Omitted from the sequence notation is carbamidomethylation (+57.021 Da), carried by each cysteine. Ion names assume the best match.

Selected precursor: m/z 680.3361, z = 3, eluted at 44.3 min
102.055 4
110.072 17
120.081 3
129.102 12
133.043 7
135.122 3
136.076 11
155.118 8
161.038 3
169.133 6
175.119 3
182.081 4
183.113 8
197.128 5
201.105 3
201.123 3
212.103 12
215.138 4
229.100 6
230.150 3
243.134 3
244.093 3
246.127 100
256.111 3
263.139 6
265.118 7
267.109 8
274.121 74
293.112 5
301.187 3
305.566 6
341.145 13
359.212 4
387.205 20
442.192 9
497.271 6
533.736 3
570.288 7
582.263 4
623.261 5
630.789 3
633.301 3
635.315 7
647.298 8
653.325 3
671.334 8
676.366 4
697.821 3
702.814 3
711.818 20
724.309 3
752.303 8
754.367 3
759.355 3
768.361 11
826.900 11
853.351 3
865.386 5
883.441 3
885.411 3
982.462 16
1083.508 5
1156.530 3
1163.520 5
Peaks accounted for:
  102.055 immonium E
  110.072 immonium H
  133.043 a1
  212.103 PN internal
  215.138 EL-CO internal
  230.150 TK internal
  243.134 EL internal
  244.093 NE internal
  246.127 a2
  256.111 b2-H2O
  267.109 EH internal
  274.121 b2
  341.145 PNE internal
  359.212 a3
  387.205 b3
  442.192 PNET internal
  497.271 y4
  570.288 PNETK internal
  623.261 PGAMEH internal
  671.334 PNETKT internal
  826.900 y15++
  883.441 y16++
  885.411 y8
  982.462 y9
  1083.508 y10
Leading candidate: CIIPNETKTPGAMEHELV
Chance of being right: 0.45
Alternatives: CLIPNETKTPGAMEHELV (0.45)
Leucine and isoleucine cannot be told apart here.
Measured neutral mass: 2037.986 Da

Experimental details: Derived from Mus musculus. Bone/cartilage: DTT/IAA, 4 M GuHCl, trypsin; plasma and cryomilled skin: urea/SDS extraction, methanol/chloroform precipitation, trypsin; C18 SPE. Nano-LC (50 cm EASY-Spray, 60 min gradient) on Orbitrap Fusion Lumos or Q Exactive HF. Recorded for this sample: treatment: pulsed SILAC heavy lysine diet. Proteins were cut into peptides with trypsin. The experiment used HCD for fragmentation.